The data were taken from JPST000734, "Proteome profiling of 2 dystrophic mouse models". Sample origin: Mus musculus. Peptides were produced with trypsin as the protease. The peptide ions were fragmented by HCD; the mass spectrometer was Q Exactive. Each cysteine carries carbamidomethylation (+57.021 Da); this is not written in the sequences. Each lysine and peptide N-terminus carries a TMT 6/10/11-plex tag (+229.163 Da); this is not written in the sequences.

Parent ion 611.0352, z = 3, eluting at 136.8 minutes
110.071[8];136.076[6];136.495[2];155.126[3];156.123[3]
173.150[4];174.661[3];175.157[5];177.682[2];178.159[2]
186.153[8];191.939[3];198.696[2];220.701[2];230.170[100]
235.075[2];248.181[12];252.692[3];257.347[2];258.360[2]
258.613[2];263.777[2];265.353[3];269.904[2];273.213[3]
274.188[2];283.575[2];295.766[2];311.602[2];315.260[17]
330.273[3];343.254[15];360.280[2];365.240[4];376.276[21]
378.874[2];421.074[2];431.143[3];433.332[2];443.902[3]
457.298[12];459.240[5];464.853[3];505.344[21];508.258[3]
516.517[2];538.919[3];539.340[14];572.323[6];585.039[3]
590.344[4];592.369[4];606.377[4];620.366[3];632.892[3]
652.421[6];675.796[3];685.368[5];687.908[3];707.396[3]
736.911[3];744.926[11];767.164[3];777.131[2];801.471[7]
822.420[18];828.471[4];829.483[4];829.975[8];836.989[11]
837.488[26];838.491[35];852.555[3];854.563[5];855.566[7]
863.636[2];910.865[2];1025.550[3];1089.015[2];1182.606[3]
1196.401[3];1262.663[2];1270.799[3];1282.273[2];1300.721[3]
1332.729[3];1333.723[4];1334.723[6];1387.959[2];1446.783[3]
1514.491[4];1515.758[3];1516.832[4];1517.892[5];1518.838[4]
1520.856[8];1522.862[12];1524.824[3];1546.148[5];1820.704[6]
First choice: INYSDKLYK
Posterior probability: 0.99
Modifications: only the fixed ones
Precursor error: -1.2 ppm
Backbone bonds with an ion: 8 of 8
From protein: Nebulin (Neb, A0A571BF58)
Neutral mass: 1830.084 Da
Peak assignments:
Imm-Y 136.076
intact tag 230.170
a1+ 315.260
b1+ 343.254
y1+ 376.276
b2+ 457.298
y4++ 505.344
y2+ 539.340
b6++ 590.344
a3+ 592.369
y6++ 606.377
b3+ 620.366
y3+ 652.421
y7++ 687.908
b4+ 707.396
y8++ 744.926
b5+ 822.420